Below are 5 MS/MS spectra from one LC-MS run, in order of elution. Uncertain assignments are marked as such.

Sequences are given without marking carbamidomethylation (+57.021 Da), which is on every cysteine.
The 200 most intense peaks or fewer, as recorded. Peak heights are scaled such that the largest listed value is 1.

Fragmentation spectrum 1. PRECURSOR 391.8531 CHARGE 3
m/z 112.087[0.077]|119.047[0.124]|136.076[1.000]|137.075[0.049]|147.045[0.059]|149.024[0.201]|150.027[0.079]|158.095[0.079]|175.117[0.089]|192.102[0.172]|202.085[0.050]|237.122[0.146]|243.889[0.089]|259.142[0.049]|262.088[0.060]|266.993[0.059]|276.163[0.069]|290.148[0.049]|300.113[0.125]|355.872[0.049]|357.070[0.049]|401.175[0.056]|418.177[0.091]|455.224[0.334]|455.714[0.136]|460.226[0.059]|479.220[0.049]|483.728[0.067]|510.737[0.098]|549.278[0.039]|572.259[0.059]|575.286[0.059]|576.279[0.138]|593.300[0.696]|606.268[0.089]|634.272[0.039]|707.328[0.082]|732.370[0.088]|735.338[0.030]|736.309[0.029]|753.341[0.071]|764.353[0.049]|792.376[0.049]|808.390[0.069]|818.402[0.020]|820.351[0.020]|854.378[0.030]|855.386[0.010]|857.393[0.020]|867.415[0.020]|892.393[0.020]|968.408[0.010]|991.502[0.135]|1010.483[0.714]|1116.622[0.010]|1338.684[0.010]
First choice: YTCRPGYTR, 0.95
Modified residues: only the fixed ones
Precursor mass error: -1.9 ppm
Backbone bonds with an ion: 6 of 8
Protein's organism: Oryctolagus cuniculus
Matched peaks:
112.087	imm R-17
136.076	imm Y
158.095	y1-17
175.117	y1
237.122	a2
259.142	y2-17
276.163	y2
455.224	y7^2
479.220	y4-17
575.286	y5-18
576.279	y5-17
593.300	y5
707.328	a6
732.370	y6-17
735.338	b6
892.393	y7-17
1010.483	y8

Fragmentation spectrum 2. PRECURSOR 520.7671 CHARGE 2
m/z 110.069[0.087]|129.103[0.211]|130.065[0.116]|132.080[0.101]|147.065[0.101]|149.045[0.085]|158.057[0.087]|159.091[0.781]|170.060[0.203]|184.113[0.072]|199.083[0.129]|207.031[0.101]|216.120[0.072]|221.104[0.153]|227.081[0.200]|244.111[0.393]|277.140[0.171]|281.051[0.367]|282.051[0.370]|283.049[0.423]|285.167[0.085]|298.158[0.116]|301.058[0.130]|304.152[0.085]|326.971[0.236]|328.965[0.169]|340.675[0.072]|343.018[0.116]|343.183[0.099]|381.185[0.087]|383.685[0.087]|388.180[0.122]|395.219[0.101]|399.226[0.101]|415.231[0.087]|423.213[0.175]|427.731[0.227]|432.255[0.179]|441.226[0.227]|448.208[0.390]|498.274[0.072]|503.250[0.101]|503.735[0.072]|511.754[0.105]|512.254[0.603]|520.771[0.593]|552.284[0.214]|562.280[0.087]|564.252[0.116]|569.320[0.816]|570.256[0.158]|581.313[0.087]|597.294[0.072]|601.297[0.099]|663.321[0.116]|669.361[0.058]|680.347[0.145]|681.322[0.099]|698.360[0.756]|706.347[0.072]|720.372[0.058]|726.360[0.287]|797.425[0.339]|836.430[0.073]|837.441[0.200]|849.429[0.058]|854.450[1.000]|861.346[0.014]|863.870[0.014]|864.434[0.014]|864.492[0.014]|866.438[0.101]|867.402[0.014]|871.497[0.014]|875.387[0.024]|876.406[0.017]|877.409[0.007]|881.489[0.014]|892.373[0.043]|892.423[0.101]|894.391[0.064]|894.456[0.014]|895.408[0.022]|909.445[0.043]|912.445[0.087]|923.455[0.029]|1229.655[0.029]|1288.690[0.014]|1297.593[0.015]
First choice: no confident match

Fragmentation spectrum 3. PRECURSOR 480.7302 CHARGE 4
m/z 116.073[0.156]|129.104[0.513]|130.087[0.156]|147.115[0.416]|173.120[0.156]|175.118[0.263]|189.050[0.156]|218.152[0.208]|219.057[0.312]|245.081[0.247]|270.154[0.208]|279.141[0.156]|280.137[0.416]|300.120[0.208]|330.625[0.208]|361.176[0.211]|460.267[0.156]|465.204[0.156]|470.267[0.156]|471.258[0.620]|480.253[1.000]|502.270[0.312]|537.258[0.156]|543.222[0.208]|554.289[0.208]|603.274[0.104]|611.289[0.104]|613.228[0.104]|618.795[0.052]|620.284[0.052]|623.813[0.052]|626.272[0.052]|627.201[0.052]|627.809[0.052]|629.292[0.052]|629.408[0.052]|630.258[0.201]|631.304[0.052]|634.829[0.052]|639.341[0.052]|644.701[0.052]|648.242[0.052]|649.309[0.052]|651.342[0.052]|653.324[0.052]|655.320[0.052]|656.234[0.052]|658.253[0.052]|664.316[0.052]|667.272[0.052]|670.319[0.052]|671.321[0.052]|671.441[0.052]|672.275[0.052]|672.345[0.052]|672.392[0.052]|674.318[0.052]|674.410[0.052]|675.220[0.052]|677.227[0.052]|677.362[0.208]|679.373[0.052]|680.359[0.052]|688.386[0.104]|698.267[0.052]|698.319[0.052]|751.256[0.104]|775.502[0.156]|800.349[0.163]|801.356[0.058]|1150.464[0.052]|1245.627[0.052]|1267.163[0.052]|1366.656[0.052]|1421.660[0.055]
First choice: no reliable match

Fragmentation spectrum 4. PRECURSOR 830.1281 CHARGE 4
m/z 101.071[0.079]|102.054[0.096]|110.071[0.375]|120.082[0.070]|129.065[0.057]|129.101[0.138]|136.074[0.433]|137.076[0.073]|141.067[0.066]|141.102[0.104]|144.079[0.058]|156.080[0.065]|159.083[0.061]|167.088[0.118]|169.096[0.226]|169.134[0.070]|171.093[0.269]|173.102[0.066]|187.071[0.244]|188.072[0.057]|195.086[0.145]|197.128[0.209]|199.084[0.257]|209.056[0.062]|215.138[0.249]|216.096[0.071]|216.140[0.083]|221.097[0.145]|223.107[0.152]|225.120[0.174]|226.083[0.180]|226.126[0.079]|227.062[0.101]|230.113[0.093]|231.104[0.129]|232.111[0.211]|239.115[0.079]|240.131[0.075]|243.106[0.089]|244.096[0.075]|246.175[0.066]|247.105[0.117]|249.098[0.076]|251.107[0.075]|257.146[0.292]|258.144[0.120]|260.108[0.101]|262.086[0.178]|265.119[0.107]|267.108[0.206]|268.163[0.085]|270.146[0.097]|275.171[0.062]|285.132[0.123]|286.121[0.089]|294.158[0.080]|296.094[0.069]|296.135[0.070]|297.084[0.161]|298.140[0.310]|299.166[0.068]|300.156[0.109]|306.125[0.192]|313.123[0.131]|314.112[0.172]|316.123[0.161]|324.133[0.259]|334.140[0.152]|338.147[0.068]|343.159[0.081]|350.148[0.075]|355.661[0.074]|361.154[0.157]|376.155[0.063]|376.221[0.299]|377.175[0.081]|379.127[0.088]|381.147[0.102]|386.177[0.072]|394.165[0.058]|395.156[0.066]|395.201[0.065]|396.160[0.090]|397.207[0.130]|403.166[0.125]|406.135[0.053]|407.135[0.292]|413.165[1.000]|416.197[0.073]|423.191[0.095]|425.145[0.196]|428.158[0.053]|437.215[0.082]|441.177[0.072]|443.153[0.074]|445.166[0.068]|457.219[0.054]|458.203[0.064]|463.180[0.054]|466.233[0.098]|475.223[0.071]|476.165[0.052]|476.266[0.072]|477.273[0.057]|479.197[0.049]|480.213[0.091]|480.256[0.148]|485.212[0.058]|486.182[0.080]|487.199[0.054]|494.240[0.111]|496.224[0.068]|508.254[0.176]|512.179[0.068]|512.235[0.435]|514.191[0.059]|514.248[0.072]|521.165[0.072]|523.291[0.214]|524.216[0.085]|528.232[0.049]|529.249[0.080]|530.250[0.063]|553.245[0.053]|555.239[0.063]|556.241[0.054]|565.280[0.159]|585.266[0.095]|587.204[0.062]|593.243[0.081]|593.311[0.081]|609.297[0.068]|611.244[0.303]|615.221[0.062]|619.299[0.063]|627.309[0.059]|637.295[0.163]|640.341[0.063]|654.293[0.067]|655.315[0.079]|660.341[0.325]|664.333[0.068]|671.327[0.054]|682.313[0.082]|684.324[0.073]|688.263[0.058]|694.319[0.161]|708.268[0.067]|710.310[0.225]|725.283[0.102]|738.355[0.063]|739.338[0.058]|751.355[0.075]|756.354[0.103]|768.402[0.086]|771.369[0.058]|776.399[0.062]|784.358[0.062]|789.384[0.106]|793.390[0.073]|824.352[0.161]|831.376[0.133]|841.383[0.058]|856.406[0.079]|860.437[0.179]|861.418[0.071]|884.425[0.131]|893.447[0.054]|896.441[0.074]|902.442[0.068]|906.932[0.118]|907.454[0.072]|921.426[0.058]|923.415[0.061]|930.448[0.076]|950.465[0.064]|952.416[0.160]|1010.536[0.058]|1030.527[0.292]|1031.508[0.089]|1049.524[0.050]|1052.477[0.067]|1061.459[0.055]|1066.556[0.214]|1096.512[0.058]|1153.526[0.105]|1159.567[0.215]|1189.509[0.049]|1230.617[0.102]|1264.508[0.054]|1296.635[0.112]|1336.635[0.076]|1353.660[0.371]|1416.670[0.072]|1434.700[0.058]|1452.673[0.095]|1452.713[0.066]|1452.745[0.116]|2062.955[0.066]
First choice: no peptide assigned

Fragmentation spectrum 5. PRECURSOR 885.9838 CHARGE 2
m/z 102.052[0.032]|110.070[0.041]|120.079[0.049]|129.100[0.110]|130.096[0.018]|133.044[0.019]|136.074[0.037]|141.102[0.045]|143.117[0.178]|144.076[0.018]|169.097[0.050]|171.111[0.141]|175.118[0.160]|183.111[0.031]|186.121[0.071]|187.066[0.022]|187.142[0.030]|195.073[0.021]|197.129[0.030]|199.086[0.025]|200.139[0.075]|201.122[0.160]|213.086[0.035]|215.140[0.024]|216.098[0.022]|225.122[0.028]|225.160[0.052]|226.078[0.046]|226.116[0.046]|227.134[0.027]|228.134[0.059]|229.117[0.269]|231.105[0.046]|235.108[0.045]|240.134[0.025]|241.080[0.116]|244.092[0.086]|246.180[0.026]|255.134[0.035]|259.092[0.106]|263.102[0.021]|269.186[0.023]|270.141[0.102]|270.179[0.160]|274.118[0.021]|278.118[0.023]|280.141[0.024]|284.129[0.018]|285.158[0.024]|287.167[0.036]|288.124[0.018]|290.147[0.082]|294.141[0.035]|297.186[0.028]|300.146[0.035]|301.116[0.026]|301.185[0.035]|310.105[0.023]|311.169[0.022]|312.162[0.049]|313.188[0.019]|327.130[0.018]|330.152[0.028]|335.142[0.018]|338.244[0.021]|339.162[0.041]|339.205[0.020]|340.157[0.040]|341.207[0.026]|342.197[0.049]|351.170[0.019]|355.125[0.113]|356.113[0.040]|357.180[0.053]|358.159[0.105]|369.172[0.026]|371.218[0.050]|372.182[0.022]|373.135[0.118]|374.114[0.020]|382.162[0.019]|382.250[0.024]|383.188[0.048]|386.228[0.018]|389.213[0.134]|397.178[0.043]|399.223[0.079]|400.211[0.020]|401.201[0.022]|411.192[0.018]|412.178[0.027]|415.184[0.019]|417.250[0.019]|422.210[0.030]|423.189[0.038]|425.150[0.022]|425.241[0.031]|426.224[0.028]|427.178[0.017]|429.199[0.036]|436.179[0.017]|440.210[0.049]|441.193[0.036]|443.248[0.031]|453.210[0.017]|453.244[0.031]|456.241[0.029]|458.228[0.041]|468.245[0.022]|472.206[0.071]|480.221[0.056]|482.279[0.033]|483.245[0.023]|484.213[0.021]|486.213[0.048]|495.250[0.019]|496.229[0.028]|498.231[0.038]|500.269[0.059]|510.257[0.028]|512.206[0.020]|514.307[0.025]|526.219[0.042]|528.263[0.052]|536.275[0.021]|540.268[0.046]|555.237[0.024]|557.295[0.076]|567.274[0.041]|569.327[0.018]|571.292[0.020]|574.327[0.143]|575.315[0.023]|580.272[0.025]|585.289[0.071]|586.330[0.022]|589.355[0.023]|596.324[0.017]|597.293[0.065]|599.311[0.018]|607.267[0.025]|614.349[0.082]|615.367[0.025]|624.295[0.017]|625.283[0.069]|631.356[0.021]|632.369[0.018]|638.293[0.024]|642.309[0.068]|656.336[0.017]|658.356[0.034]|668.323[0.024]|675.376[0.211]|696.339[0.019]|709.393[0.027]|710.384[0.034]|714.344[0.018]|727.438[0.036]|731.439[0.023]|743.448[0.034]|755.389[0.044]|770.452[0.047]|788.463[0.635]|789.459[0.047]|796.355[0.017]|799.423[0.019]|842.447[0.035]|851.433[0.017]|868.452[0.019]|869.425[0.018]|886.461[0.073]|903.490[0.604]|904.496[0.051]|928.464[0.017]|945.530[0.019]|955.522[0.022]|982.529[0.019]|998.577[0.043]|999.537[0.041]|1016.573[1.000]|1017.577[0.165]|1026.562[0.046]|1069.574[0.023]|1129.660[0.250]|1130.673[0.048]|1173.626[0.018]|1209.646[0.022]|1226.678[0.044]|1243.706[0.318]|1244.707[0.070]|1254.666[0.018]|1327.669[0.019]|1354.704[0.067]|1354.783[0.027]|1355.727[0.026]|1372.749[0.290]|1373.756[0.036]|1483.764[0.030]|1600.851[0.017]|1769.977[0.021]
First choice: unknown

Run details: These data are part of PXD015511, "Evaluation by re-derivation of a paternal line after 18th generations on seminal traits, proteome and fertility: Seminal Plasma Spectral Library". Sample origin: Oryctolagus cuniculus. Recorded for this sample: strain: paternal line R; material: seminal plasma; extract: 1D SDS-PAGE gel slices, in-gel trypsin digest. Digestion of the proteins employed trypsin. Mass spectrometer: TripleTOF 5600.